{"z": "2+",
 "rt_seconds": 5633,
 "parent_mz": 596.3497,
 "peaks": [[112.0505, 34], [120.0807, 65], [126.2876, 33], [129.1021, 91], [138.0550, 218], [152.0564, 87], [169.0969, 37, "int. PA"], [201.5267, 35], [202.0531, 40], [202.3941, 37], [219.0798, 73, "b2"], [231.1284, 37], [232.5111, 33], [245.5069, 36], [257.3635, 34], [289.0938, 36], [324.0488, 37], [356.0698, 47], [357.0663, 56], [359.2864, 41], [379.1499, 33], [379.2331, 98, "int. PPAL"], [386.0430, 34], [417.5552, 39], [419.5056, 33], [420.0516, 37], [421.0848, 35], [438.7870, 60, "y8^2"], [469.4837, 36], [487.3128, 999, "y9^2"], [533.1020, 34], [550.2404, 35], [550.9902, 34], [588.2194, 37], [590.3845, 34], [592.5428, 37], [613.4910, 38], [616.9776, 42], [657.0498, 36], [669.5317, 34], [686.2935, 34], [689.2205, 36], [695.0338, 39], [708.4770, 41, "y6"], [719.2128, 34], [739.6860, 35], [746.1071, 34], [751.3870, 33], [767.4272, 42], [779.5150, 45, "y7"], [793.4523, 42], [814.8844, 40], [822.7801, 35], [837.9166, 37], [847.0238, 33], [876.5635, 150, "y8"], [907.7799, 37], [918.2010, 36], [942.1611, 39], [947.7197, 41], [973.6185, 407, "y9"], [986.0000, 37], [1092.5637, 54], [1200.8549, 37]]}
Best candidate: AM(+15.99)PPALPPLLR
Estimated confidence: 90%
Modifications: oxidation on M2
Elemental formula: C55H94N14O13S
Monoisotopic mass: 1190.6846 Da
Intensity explained: 45%
Bond coverage: 4 of 10
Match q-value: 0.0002
Source protein: SET domain-containing protein (CHLRE_08g367350v5, A0A2K3DGZ7)
Position in protein: 104-114
Taxon: Chlamydomonas reinhardtii
Neutral mass: 1190.685 Da
Order not fixed by the main ion series: A1-M2, L6-R11

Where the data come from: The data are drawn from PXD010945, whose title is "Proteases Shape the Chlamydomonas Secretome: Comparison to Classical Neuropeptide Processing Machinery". Source organism: Chlamydomonas reinhardtii. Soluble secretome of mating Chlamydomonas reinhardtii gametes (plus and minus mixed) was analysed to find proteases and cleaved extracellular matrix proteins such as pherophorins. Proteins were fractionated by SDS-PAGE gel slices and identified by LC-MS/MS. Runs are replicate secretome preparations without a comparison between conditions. Sample details: material: soluble secretome of mating gametes; extract: SDS-PAGE gel slice, tryptic digest. Proteins were subjected to digestion with trypsin. What were the spectra measured on? Orbitrap Fusion.